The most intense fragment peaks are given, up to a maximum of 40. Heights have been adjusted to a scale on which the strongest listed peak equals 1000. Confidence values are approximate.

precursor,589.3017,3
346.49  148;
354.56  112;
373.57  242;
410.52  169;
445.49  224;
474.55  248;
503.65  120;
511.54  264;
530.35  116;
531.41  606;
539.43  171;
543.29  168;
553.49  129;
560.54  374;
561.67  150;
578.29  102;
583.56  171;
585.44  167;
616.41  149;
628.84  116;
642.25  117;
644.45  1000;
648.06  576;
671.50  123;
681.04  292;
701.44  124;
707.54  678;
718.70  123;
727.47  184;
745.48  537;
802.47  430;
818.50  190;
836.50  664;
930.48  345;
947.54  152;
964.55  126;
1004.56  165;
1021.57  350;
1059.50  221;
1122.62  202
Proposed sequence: C[+57.0215]RDVLTGQEFDVKAK
ID confidence: 0.99
PTMs: carbamidomethylation on C1 | Intensity explained: 69% | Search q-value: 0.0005 | Species: Pogona vitticeps | Neutral mass: 1764.883 Da
Peak identities:
  346.49 y3
  354.56 y6^2
  373.57 b6^2
  445.49 y4
  511.54 y9^2
  530.35 b9^2
  531.41 b4
  560.54 y5
  561.67 y5+i
  583.56 precursor-H2O^3
  616.41 a5
  644.45 b5
  707.54 y6
  727.47 b6-H2O
  745.48 b6
  802.47 b7
  836.50 y7
  930.48 b8
  964.55 y8
  1021.57 y9
  1059.50 b9
  1122.62 y10

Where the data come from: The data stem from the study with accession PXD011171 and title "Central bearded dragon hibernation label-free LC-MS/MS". Species of origin: Pogona vitticeps. Proteins were proteolysed with trypsin. Instrument = Orbitrap Fusion Lumos. Fragments were measured at unit resolution, so match them within 0.5 m/z.